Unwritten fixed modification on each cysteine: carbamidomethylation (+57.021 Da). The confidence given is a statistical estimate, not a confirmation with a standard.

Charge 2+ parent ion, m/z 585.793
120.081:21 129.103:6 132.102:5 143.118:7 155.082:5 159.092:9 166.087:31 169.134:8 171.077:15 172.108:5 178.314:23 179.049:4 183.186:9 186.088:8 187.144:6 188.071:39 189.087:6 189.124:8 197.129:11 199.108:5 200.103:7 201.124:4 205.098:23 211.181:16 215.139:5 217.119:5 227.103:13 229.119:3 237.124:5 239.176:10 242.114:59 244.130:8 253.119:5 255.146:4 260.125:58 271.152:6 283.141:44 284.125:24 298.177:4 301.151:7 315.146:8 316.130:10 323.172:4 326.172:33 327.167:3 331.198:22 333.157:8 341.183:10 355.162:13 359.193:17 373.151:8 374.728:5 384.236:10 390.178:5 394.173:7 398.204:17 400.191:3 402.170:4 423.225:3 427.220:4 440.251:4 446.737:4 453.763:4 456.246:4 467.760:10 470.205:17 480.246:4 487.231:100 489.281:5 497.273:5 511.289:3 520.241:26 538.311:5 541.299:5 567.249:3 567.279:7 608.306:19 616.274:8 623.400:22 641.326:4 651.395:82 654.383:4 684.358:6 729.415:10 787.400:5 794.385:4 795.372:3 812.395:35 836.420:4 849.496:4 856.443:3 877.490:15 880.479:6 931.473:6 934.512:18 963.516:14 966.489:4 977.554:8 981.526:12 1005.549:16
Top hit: TSAVPVEPGQW
Confidence: secure
PTMs: none
Chemical formula: C53H79N13O17
Share of listed intensity explained: 45%
Protein: Agrin (AGRN, O00468)
Protein positions: 1444-1454
Protein's organism: Homo sapiens
Neutral mass: 1169.571 Da
Order not shown by the fragments: T1-S2
Fragment matches:
mz,ion
159.092,Imm-W
171.077,b2-H2O
189.087,b2
205.098,y1
242.114,b3-H2O
260.125,b3
283.141,internal PGQ
284.125,internal EPG
315.146,y2-H2O
316.130,y2-NH3
326.172,internal PVE
331.198,a4
333.157,y2
341.183,b4-H2O
359.193,b4
373.151,y3-NH3
390.178,y3
423.225,internal PVEP
456.246,b5
470.205,y4-NH3
480.246,internal PVEPG
487.231,y4
608.306,internal PVEPGQ
616.274,y5
684.358,b7
794.385,y7-H2O
795.372,y7-NH3
812.395,y7
966.489,b10

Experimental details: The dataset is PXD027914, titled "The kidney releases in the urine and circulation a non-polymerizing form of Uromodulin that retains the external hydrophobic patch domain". Sample origin: Homo sapiens. Experimental condition: method: Orbitrap Fusion Lumos, chymotrypsin digest, EThcD. Cleavage enzyme: chymotrypsin. Acquired with HCD fragmentation.